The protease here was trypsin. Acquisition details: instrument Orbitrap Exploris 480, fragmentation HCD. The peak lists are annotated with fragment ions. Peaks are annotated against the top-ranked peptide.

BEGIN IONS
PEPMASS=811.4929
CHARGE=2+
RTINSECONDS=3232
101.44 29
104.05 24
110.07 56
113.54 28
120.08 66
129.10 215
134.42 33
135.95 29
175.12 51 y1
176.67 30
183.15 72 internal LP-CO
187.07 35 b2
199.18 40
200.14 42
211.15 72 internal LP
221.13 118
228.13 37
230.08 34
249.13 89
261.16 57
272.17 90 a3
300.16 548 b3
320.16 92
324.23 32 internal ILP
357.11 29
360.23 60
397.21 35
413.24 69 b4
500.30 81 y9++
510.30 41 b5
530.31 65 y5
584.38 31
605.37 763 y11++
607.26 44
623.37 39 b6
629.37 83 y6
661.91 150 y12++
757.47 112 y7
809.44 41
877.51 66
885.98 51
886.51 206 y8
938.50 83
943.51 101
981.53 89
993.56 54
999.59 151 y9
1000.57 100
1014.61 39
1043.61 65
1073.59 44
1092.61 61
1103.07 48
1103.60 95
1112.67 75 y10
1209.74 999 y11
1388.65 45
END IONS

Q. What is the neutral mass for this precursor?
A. Subtract 1.00728 from the m/z and multiply the result by 2: 1620.971 Da.

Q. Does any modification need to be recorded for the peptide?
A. No, nothing to report.

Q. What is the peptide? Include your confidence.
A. ADILPILEKVVQAGR
Conf.: firm

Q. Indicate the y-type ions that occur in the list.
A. y1, y5, y6, y7, y8, y9, y10, y11 and y12.

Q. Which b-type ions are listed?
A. b2, b3, b4, b5 and b6.

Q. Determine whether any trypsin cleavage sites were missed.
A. 1; cleavage was missed after K9.